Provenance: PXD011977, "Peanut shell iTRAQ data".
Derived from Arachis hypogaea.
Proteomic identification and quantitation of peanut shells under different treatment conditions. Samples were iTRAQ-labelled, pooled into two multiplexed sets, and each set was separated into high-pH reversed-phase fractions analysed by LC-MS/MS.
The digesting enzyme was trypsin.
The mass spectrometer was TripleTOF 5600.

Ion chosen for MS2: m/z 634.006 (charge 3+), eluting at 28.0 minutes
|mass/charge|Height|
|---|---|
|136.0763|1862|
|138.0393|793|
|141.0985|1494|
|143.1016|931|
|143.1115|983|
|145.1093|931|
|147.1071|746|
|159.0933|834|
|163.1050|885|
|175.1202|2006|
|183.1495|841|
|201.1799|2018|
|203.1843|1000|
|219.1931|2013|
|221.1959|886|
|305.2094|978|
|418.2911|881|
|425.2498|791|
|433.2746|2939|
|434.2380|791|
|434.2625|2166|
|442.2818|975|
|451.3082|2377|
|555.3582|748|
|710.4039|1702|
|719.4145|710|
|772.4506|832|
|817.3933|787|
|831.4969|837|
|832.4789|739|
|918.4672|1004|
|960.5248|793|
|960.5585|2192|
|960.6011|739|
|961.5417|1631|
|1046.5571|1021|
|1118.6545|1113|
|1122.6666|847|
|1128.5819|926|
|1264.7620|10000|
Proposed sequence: [+304.2054]-QPIEPLTLDEVADR
Estimated probability: 0.90
Other contenders: none close
Modifications: an iTRAQ 8-plex tag on the N-terminus; Explained intensity: 15%; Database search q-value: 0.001; Source protein: Glucose-6-phosphate isomerase (Ahy_A08g038524, A0A445BTQ1); Residues: 1098-1111; Organism: Arachis hypogaea; Neutral mass: 1898.996 Da
Fragment ions: 433.27 (b1) | 175.12 (y1) | 918.47 (y8) | 1128.58 (y10) | 772.45 (b4) | 817.39 (y7)